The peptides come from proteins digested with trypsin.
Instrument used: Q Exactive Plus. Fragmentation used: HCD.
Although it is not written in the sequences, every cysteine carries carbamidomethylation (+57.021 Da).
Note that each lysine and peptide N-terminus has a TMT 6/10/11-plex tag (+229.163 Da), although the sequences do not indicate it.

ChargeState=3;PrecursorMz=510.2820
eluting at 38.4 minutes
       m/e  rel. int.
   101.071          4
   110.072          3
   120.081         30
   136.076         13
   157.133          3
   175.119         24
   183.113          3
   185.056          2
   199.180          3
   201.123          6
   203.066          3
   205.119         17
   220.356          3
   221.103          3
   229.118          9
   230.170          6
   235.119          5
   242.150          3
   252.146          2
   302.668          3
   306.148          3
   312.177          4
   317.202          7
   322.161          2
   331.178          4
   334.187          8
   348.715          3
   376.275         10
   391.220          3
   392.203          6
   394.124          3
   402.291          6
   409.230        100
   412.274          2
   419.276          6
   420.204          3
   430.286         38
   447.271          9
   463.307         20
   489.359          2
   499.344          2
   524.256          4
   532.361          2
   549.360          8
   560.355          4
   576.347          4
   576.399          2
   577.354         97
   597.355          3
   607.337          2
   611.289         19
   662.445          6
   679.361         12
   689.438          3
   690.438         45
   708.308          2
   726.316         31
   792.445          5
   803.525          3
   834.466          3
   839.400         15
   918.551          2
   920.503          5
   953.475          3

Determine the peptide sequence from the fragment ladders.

The precursor ion at m/z 510.2820 carries charge 3+, so its neutral mass is 1527.824 Da.

y ladder as read from the C-terminus, with water plus a proton (19.018) as the base:
y1 175.119: +156.101 = R
y2 312.177: +137.058 = H
y3 409.230: +97.053 = P
y4 524.256: +115.026 = D
y5 611.289: +87.033 = S
y6 726.316: +115.027 = D
y7 839.400: +113.084 = L/I
Remainder from the last y ion to MH+: 689.43 = residues left unassigned

b series, reading in from the N-terminus, initial value a proton (1.007):
b1 317.202: +316.195 = S with the terminal +229.16
b2 430.286: +113.084 = L/I
b3 577.354: +147.068 = F
b4 690.438: +113.084 = L/I
b5 803.525: +113.087 = L/I
b6 918.551: +115.026 = D

matched_peptide = SIFILDSDPHR; calculated_mass = 1527.825 Da. The ladders do not distinguish L from I.

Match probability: 0.99
Peak annotations: imm(H) (110.072), imm(F) (120.081), y1 (175.119), DS-H2O internal (185.056), LD-CO internal (201.123), DS internal (203.066), y3^2 (205.119), LD internal (229.118), whole tag (230.170), PH internal (235.119), y5^2 (306.148), y2 (312.177), b1 (317.202), y3-H2O (391.220), y3-NH3 (392.203), a2 (402.291), y3 (409.230), b2-H2O (412.274), y7^2 (420.204), b2 (430.286), y4 (524.256), a3 (549.360), b3 (577.354), y5 (611.289), a4 (662.445), b4 (690.438), y6-H2O (708.308), y6 (726.316), b5 (803.525), y7 (839.400), b6 (918.551)